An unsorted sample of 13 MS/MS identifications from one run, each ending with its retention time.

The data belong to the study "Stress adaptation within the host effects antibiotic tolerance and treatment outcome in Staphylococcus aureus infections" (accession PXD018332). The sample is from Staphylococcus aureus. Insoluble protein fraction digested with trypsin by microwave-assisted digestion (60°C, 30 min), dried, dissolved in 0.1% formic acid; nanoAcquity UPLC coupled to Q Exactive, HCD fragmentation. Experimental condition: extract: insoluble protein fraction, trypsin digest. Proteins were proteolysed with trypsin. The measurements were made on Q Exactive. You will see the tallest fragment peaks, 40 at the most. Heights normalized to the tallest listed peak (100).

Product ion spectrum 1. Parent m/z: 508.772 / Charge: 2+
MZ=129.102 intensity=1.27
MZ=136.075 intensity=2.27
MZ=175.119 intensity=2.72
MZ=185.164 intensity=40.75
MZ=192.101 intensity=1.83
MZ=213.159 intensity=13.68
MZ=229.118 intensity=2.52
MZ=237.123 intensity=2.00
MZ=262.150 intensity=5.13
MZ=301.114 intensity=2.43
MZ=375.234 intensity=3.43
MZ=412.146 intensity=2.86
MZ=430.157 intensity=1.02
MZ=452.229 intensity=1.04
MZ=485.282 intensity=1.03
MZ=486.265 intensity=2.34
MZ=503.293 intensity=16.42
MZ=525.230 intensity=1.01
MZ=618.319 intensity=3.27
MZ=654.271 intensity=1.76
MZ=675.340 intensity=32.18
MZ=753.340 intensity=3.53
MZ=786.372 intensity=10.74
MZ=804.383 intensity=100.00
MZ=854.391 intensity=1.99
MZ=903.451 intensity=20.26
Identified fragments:
* 175.119 = y1
* 262.150 = y2
* 375.234 = y3
* 503.293 = y4
* 618.319 = y5
* 675.340 = y6
* 804.383 = y7
* 903.451 = y8
* 452.229 = y8(2+)
* 213.159 = b2
* 485.282 = y4-H2O
* 486.265 = y4-NH3
* 786.372 = y7-H2O
* 185.164 = a2
* 229.118 = int(VE)
* 301.114 = int(GDQ)
* 430.157 = int(EGDQ)
Suggested sequence: IVEGDQLSR
Certainty: 99%
tR = 22.4 min

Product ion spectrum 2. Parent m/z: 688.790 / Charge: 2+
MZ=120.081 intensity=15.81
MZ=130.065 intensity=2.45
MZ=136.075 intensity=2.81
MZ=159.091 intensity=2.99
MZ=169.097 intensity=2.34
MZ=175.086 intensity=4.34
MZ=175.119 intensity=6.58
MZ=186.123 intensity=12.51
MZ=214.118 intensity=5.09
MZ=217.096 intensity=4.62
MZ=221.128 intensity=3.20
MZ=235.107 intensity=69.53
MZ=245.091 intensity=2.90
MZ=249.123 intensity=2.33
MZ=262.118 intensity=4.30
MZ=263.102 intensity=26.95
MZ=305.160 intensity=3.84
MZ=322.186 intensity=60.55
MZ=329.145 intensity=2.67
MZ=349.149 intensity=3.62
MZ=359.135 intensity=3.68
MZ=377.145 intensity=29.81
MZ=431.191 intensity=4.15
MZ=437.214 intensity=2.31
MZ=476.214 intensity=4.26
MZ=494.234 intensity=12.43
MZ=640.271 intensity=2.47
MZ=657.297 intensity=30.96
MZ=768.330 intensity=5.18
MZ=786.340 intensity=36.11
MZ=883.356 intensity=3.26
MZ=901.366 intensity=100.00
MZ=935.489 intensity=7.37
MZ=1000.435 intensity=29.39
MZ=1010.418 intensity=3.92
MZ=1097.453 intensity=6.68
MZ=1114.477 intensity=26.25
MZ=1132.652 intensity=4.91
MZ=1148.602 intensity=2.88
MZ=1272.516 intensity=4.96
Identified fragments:
* 175.119 = y1
* 322.186 = y2
* 437.214 = y3
* 494.234 = y4
* 657.297 = y5
* 786.340 = y6
* 901.366 = y7
* 1000.435 = y8
* 1114.477 = y9
* 263.102 = b2
* 377.145 = b3
* 476.214 = b4
* 305.160 = y2-NH3
* 640.271 = y5-NH3
* 768.330 = y6-H2O
* 1097.453 = y9-NH3
* 245.091 = b2-H2O
* 359.135 = b3-H2O
* 235.107 = a2
* 349.149 = a3
* 186.123 = int(NV-CO)
* 214.118 = int(NV)
* 262.118 = int(FN)
* 329.145 = int(NVD)
* 120.081 = Imm-F
* 136.075 = Imm-Y
Suggested sequence: DFNVDEYGDFR
Certainty: 99%
tR = 52.2 min

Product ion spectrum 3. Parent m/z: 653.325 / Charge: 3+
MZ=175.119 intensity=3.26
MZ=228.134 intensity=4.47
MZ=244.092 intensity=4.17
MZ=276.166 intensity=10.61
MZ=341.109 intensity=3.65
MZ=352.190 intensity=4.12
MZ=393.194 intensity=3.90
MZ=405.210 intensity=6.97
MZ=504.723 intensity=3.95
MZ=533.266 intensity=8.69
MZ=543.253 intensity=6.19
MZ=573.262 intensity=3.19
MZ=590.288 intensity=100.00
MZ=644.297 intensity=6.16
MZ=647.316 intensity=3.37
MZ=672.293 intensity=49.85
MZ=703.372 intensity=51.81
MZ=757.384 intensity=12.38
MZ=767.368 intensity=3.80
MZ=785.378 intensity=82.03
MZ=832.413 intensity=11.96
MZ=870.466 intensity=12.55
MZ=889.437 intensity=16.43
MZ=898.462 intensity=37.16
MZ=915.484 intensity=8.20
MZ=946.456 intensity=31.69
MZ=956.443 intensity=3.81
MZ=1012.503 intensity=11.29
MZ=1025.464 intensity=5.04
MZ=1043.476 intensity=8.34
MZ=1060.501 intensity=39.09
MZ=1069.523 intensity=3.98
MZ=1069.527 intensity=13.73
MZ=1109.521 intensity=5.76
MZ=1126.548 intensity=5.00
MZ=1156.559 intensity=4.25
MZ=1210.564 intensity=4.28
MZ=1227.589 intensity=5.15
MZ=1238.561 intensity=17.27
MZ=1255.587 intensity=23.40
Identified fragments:
* 175.119 = y1
* 276.166 = y2
* 405.210 = y3
* 533.266 = y4
* 590.288 = y5
* 703.372 = y6
* 352.190 = y6(2+)
* 832.413 = y7
* 889.437 = y8
* 946.456 = y9
* 1060.501 = y10
* 543.253 = b4
* 672.293 = b5
* 785.378 = b6
* 393.194 = b6(2+)
* 898.462 = b7
* 1012.503 = b8
* 1069.527 = b9
* 1126.548 = b10
* 1255.587 = b11
* 573.262 = y5-NH3
* 1043.476 = y10-NH3
* 1156.559 = y11-NH3
* 767.368 = b6-H2O
* 1109.521 = b10-NH3
* 1238.561 = b11-NH3
* 644.297 = a5
* 757.384 = a6
* 870.466 = a7
* 1227.589 = a11
* 647.316 = parent-H2O(3+)
* 228.134 = int(LN)
* 244.092 = int(GGE)
Suggested sequence: RQEEELLNGGEIGQETR
Certainty: 99%
tR = 36.5 min

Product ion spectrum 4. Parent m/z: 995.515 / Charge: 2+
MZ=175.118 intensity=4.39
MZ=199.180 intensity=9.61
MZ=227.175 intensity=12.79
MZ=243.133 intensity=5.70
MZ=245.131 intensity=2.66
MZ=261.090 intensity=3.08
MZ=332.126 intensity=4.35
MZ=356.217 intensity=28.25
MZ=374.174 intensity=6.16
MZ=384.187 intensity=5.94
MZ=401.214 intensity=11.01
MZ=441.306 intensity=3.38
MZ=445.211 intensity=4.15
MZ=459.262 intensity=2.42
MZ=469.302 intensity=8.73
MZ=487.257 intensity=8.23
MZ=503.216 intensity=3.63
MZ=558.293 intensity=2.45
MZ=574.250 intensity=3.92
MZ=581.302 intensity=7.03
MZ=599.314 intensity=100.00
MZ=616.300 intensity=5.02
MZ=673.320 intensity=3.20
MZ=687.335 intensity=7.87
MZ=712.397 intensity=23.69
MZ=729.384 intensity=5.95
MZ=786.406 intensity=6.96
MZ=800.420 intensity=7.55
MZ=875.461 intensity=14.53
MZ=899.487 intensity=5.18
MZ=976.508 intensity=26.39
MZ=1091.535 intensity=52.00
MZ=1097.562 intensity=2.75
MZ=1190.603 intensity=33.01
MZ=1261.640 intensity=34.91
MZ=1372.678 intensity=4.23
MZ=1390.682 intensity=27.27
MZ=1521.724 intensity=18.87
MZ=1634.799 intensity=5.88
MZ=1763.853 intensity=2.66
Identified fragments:
* 175.118 = y1
* 401.214 = y3
* 599.314 = y5
* 712.397 = y6
* 875.461 = y7
* 976.508 = y8
* 1091.535 = y9
* 1190.603 = y10
* 1261.640 = y11
* 1390.682 = y12
* 1521.724 = y13
* 1634.799 = y14
* 1763.853 = y15
* 227.175 = b2
* 356.217 = b3
* 469.302 = b4
* 729.384 = b6
* 800.420 = b7
* 899.487 = b8
* 384.187 = y3-NH3
* 581.302 = y5-H2O
* 1372.678 = y12-H2O
* 687.335 = y12-NH3(2+)
* 1097.562 = b10-H2O
* 199.180 = a2
* 441.306 = a4
* 243.133 = int(LE)
* 245.131 = int(LM)
* 261.090 = int(ME)
* 332.126 = int(MEA)
* 374.174 = int(ELM)
* 445.211 = int(LMEA)
* 487.257 = int(LELM)
* 503.216 = int(ELME)
Suggested sequence: ILELMEAVDTYIPTPER
Certainty: 99%
tR = 82.6 min

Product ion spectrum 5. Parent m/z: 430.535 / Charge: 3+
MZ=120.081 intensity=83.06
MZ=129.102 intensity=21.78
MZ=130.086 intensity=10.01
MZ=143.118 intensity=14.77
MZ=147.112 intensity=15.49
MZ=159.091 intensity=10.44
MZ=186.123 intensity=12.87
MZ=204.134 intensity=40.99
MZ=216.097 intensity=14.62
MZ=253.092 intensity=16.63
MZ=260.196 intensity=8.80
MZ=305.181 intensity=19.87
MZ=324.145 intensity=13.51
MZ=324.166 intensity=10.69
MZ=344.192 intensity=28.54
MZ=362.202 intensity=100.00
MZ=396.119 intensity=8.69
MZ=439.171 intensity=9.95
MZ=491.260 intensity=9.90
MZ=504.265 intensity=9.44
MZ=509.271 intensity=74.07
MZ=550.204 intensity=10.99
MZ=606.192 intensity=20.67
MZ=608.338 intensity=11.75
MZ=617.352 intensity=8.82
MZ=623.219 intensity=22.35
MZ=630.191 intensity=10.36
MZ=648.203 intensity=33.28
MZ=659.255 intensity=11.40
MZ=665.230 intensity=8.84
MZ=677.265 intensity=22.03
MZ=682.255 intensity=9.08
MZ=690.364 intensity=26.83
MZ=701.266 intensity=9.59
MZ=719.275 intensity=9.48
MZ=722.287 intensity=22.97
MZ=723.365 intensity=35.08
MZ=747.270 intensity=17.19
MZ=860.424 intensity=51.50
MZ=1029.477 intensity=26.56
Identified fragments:
* 147.112 = y1
* 204.134 = y2
* 305.181 = y3
* 362.202 = y4
* 509.271 = y5
* 608.338 = y6
* 723.365 = y7
* 860.424 = y8
* 682.255 = b5
* 129.102 = y1-H2O
* 130.086 = y1-NH3
* 186.123 = y2-H2O
* 344.192 = y4-H2O
* 491.260 = y5-H2O
* 1029.477 = y9-NH3
* 550.204 = b4-NH3
* 665.230 = b5-NH3
* 216.097 = a2
* 253.092 = int(HD)
* 324.145 = int(WH)
* 439.171 = int(WHD)
* 120.081 = Imm-F
* 159.091 = Imm-W
Suggested sequence: NEWHDVFGTGK
Certainty: 99%
tR = 40.1 min

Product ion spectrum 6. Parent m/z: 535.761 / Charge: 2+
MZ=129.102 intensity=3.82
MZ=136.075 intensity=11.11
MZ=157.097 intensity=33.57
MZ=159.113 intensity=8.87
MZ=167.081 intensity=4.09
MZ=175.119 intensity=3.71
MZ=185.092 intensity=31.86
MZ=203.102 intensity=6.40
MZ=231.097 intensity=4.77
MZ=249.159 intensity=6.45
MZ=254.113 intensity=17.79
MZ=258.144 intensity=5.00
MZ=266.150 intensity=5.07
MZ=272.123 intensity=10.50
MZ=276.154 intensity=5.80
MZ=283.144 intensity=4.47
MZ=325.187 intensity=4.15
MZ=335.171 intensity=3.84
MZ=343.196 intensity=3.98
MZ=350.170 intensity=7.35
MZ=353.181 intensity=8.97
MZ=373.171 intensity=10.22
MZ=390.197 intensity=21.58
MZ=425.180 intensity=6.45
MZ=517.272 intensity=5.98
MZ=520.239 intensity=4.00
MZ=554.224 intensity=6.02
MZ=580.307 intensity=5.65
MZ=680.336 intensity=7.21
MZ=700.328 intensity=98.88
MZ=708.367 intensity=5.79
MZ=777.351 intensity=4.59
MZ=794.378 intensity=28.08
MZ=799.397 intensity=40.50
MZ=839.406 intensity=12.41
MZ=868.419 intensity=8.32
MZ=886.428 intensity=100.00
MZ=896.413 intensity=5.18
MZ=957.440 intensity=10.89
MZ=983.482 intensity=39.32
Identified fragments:
* 276.154 = y2
* 390.197 = y3
* 700.328 = y5
* 799.397 = y6
* 886.428 = y7
* 983.482 = y8
* 185.092 = b2
* 272.123 = b3
* 129.102 = y1-H2O
* 258.144 = y2-H2O
* 373.171 = y3-NH3
* 520.239 = y4-NH3
* 868.419 = y7-H2O
* 167.081 = b2-H2O
* 254.113 = b3-H2O
* 353.181 = b4-H2O
* 777.351 = b7-H2O
* 157.097 = a2
* 350.170 = int(SVY)
* 425.180 = int(YFN)
* 554.224 = int(YFNE)
* 136.075 = Imm-Y
Suggested sequence: SPSVYFNEK
Certainty: 99%
tR = 32.2 min

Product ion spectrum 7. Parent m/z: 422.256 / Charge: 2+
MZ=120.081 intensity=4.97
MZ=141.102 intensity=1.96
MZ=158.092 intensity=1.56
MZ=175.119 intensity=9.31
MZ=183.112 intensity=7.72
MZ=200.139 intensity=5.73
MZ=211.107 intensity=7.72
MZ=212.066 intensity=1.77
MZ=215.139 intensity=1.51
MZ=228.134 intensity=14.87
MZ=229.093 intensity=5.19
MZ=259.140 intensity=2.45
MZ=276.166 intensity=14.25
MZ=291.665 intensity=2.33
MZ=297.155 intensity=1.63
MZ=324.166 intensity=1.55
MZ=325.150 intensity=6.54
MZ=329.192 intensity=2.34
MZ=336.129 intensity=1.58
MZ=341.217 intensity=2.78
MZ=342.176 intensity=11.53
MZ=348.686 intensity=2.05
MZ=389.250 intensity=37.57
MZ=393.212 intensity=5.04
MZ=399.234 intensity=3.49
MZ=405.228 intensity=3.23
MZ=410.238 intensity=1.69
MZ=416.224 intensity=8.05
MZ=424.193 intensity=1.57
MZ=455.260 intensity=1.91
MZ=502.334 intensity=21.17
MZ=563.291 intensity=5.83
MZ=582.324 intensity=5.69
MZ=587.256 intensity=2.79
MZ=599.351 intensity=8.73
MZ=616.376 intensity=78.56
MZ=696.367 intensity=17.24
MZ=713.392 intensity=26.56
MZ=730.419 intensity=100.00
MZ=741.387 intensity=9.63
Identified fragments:
* 175.119 = y1
* 276.166 = y2
* 389.250 = y3
* 502.334 = y4
* 616.376 = y5
* 730.419 = y6
* 228.134 = b2
* 342.176 = b3
* 455.260 = b4
* 158.092 = y1-NH3
* 259.140 = y2-NH3
* 599.351 = y5-NH3
* 713.392 = y6-NH3
* 211.107 = b2-NH3
* 324.166 = b3-H2O
* 325.150 = b3-NH3
* 200.139 = a2
* 215.139 = int(LT)
* 229.093 = int(NN)
* 341.217 = int(NLL)
Suggested sequence: INNLLTR
Certainty: 99%
tR = 32.1 min

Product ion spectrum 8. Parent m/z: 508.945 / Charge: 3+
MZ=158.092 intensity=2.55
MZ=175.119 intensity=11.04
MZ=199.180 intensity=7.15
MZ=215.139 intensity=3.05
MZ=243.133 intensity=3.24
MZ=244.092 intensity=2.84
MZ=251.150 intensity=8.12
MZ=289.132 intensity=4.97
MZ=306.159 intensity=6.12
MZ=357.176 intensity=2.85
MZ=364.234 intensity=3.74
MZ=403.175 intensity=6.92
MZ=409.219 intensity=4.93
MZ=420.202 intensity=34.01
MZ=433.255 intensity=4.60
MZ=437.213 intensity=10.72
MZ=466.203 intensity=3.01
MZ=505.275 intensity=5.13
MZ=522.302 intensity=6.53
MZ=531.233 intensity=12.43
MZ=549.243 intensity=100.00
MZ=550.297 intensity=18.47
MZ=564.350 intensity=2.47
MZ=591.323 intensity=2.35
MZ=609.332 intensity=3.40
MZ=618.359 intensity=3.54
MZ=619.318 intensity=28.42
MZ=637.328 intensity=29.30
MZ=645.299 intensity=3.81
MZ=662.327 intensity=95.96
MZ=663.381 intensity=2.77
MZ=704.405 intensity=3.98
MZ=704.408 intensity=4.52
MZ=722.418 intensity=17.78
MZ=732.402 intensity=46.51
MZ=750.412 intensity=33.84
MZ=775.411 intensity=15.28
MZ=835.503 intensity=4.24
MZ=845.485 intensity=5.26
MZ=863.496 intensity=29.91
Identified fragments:
* 175.119 = y1
* 306.159 = y2
* 420.202 = y3
* 549.243 = y4
* 662.327 = y5
* 775.411 = y6
* 437.213 = b4
* 550.297 = b5
* 637.328 = b6
* 750.412 = b7
* 863.496 = b8
* 158.092 = y1-NH3
* 289.132 = y2-NH3
* 403.175 = y3-NH3
* 531.233 = y4-H2O
* 645.299 = y5-NH3
* 619.318 = b6-H2O
* 732.402 = b7-H2O
* 845.485 = b8-H2O
* 409.219 = a4
* 522.302 = a5
* 609.332 = a6
* 722.418 = a7
* 835.503 = a8
* 215.139 = int(EL-CO)
* 243.133 = int(EL)
* 244.092 = int(EN)
* 251.150 = int(LH)
* 357.176 = int(IEN)
* 364.234 = int(LHL)
Suggested sequence: GELHLSILIENMR
Certainty: 99%
tR = 64.4 min

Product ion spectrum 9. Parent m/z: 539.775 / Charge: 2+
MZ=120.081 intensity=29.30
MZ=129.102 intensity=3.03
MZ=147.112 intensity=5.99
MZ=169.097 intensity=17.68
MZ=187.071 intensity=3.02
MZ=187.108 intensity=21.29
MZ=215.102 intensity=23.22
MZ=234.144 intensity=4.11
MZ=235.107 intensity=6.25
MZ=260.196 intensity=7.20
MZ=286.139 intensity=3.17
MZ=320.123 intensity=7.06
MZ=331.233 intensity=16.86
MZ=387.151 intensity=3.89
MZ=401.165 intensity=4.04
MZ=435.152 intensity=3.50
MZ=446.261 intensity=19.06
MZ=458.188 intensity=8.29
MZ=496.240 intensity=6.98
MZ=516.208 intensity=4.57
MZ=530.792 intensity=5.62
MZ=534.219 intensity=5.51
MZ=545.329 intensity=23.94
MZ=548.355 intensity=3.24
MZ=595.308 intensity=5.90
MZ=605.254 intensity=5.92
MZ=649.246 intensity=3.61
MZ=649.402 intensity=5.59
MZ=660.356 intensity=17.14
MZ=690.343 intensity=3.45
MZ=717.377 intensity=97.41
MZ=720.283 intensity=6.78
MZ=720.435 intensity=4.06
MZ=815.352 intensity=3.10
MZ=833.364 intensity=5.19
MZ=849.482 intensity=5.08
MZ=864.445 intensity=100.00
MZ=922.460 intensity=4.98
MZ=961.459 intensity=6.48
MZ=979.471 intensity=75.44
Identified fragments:
* 147.112 = y1
* 260.196 = y2
* 331.233 = y3
* 446.261 = y4
* 545.329 = y5
* 660.356 = y6
* 717.377 = y7
* 864.445 = y8
* 979.471 = y9
* 215.102 = b2
* 534.219 = b5
* 129.102 = y1-H2O
* 961.459 = y9-H2O
* 516.208 = b5-H2O
* 187.108 = a2
* 187.071 = int(DA)
* 286.139 = int(VDA)
* 320.123 = int(DFG)
* 387.151 = int(GDVD)
* 401.165 = int(DVDA)
* 435.152 = int(DFGD)
* 120.081 = Imm-F
Suggested sequence: VDFGDVDALK
Certainty: 99%
tR = 49.5 min

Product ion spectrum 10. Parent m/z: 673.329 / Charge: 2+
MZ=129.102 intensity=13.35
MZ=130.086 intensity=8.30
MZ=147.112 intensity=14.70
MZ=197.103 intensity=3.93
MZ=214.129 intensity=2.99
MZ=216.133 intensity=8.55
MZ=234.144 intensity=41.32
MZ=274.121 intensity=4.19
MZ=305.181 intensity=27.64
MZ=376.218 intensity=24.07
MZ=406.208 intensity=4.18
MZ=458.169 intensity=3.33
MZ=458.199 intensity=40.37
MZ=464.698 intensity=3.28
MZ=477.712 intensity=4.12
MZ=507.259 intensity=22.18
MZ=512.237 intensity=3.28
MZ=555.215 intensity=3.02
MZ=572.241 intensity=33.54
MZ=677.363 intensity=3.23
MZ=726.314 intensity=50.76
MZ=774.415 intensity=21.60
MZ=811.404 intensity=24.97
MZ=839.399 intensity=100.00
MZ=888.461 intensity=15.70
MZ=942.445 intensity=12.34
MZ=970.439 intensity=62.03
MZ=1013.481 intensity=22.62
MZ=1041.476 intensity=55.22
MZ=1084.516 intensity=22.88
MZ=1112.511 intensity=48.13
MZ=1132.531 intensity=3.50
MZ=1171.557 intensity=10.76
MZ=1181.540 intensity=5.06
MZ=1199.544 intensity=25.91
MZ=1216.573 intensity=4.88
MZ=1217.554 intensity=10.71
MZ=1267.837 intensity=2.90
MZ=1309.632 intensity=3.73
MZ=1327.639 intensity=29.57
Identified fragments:
* 147.112 = y1
* 234.144 = y2
* 305.181 = y3
* 376.218 = y4
* 507.259 = y5
* 677.363 = y7
* 774.415 = y8
* 888.461 = y9
* 1132.531 = y11
* 214.129 = b2
* 458.199 = b4
* 572.241 = b5
* 726.314 = b7
* 839.399 = b8
* 970.439 = b9
* 1041.476 = b10
* 1112.511 = b11
* 1199.544 = b12
* 129.102 = y1-H2O
* 130.086 = y1-NH3
* 216.133 = y2-H2O
* 197.103 = b2-NH3
* 555.215 = b5-NH3
* 512.237 = b10-H2O(2+)
* 1181.540 = b12-H2O
* 811.404 = a8
* 942.445 = a9
* 1013.481 = a10
* 1084.516 = a11
* 1171.557 = a12
* 274.121 = int(MAA)
Suggested sequence: GREDNPGIMAASK
Certainty: 99%
tR = 21.2 min

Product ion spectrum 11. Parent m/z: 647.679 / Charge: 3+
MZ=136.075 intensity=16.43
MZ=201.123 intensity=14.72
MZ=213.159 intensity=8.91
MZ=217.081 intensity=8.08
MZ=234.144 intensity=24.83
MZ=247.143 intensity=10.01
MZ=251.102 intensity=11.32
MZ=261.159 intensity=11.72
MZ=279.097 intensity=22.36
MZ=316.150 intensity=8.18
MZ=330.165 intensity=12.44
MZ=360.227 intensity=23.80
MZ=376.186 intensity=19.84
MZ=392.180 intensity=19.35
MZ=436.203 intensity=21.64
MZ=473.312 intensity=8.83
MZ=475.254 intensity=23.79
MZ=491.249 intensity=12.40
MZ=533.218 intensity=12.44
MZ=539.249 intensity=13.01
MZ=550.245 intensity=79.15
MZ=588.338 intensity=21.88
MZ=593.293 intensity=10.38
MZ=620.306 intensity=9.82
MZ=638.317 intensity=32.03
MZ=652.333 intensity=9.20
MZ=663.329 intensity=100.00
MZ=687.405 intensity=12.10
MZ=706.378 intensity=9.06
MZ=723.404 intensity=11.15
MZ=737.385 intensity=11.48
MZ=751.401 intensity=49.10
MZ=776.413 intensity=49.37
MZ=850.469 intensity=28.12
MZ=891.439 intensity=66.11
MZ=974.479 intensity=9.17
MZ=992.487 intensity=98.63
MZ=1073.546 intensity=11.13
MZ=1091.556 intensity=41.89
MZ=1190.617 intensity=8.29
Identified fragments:
* 234.144 = y2
* 436.203 = y4
* 550.245 = y5
* 663.329 = y6
* 776.413 = y7
* 891.439 = y8
* 992.487 = y9
* 1091.556 = y10
* 1190.617 = y11
* 279.097 = b2
* 392.180 = b3
* 539.249 = b4
* 638.317 = b5
* 751.401 = b6
* 850.469 = b7
* 533.218 = y5-NH3
* 974.479 = y9-H2O
* 1073.546 = y10-H2O
* 620.306 = b5-H2O
* 251.102 = a2
* 723.404 = a6
* 201.123 = int(VT)
* 213.159 = int(VL)
* 217.081 = int(TD)
* 247.143 = int(FV)
* 261.159 = int(LF)
* 316.150 = int(VTD)
* 330.165 = int(TDI)
* 360.227 = int(LFV)
* 376.186 = int(DLF)
* 473.312 = int(LFVL)
* 475.254 = int(DLFV)
* 136.075 = Imm-Y
Suggested sequence: YDLFVLVVTDIINSDSK
Certainty: 99%
tR = 101.1 min

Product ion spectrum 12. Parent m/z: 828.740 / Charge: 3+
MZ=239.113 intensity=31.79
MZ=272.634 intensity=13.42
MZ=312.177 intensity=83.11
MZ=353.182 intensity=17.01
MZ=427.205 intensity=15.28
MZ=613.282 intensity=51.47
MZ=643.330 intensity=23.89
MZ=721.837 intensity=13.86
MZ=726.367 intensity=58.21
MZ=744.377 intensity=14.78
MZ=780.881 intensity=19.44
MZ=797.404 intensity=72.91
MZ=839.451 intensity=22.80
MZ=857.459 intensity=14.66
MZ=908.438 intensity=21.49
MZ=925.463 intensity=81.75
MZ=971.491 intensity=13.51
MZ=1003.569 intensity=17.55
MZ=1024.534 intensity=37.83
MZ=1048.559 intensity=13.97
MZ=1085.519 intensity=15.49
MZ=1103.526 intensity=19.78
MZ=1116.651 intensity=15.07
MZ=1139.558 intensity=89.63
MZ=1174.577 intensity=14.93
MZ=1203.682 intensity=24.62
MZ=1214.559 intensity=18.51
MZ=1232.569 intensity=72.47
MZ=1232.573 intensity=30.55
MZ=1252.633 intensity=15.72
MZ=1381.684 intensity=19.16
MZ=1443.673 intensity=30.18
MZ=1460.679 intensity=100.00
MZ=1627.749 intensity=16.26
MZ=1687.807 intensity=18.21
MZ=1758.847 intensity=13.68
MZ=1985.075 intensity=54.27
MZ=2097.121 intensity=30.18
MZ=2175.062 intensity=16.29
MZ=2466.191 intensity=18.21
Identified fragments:
* 312.177 = y2
* 427.205 = y3
* 613.282 = y4
* 726.367 = y5
* 797.404 = y6
* 925.463 = y7
* 1024.534 = y8
* 1139.558 = y9
* 1252.633 = y10
* 1381.684 = y11
* 1627.749 = y13
* 2175.062 = y18
* 239.113 = b2
* 272.634 = b5(2+)
* 643.330 = b6
* 744.377 = b7
* 857.459 = b8
* 1103.526 = b10
* 1232.573 = b11
* 1460.679 = b13
* 1687.807 = b15
* 1758.847 = b16
* 908.438 = y7-NH3
* 839.451 = b8-H2O
* 1085.519 = b10-H2O
* 1214.559 = b11-H2O
* 721.837 = b13-H2O(2+)
Suggested sequence: HTAPHVTLMDEIDVQALWDHR
Certainty: 99%
tR = 66.8 min

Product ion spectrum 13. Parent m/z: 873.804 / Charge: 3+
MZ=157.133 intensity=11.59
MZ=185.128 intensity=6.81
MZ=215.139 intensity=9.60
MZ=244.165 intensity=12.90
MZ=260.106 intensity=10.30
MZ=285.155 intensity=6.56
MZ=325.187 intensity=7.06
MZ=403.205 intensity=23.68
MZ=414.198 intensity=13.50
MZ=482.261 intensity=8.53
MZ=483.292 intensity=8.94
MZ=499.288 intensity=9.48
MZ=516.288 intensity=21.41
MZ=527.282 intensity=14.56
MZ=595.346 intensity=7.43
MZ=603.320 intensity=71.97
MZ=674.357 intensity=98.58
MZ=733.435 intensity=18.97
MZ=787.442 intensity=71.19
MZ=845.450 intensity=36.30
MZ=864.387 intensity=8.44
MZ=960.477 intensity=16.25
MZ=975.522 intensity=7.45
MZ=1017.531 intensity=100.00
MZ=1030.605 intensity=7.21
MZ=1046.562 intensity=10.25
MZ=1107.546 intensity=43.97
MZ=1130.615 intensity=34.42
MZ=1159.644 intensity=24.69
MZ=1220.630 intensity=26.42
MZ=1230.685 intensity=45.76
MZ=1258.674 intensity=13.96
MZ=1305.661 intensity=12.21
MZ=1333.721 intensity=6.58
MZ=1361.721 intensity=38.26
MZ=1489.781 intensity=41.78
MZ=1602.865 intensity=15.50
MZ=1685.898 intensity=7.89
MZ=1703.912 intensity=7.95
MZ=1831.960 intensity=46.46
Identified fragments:
* 403.205 = y3
* 516.288 = y4
* 603.320 = y5
* 674.357 = y6
* 787.442 = y7
* 1017.531 = y9
* 1130.615 = y10
* 1258.674 = y11
* 185.128 = b2
* 483.292 = b6
* 733.435 = b8
* 1030.605 = b11
* 1159.644 = b12
* 1230.685 = b13
* 1361.721 = b14
* 1489.781 = b15
* 1602.865 = b16
* 1703.912 = b17
* 1685.898 = b17-H2O
* 157.133 = a2
* 1333.721 = a14
* 215.139 = int(IT)
* 260.106 = int(MQ)
Suggested sequence: ALGGALIHPSLEAMQITEIASINNR
Certainty: 99%
tR = 72.9 min